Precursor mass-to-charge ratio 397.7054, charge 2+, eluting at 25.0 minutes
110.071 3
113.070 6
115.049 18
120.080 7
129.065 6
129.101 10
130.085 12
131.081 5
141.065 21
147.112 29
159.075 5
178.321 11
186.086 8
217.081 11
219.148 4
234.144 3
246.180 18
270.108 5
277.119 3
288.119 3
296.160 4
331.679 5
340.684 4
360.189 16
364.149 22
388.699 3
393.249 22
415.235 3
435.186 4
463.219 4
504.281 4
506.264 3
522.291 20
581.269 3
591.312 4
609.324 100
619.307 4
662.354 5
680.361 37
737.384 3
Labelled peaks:
y1: 147.112
y2: 246.180
y3: 393.249
y4: 522.291
y5: 609.324
y6: 680.361
y6(2+): 340.684
y7: 737.384
b2: 115.049
b3: 186.086
y1-H2O: 129.101
y1-NH3: 130.085
y4-H2O: 504.281
y5-H2O: 591.312
y5-H2O(2+): 296.160
y6-H2O: 662.354
y6-H2O(2+): 331.679
y7-H2O(2+): 360.189
parent-H2O(2+): 388.699
internal-GA: 129.065
internal-AS-CO: 131.081
internal-AS-H2O: 141.065
internal-AS: 159.075
internal-SE: 217.081
internal-ASE-H2O: 270.108
internal-EF: 277.119
internal-ASE: 288.119
internal-SEF: 364.149
internal-ASEF: 435.186
internal-SEFV: 463.219
immonium F: 120.080
Possible sequences:
#1 GGASEFVK, 0.99
Formula: C35H55N9O12; Bonds covered: 7 of 7; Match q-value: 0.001; Neutral mass: 793.396 Da

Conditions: Species in the dataset: Yarrowia lipolytica and Rhodotorula toruloides. The digest was prepared with trypsin. The spectra were recorded with HCD fragmentation.